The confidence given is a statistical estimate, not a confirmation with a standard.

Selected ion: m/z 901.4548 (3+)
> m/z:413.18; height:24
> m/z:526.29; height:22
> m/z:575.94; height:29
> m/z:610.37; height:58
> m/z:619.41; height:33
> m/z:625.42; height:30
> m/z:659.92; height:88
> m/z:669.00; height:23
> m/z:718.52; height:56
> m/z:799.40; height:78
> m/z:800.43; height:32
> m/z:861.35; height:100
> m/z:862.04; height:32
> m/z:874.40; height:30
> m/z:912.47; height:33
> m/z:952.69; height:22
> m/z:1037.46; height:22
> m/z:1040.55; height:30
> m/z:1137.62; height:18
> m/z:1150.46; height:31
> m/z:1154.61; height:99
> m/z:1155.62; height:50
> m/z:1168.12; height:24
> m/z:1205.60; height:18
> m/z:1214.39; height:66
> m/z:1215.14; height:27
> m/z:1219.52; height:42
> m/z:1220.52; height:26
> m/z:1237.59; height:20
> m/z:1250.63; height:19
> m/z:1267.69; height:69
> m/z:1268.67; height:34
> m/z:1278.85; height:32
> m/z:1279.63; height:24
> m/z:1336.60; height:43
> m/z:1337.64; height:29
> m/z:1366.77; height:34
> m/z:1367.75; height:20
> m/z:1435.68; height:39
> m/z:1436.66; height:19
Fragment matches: no ion series assigned
Best match: none found
Precursor neutral mass: 2701.343 Da

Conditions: This sample is of Homo sapiens origin. Experimental condition: clinical group: herniated disc. Peptides were generated by digestion with trypsin. Instrument: LTQ Orbitrap Velos (fragmentation by CID). Fragment masses are of low resolution, good to about 0.5 m/z.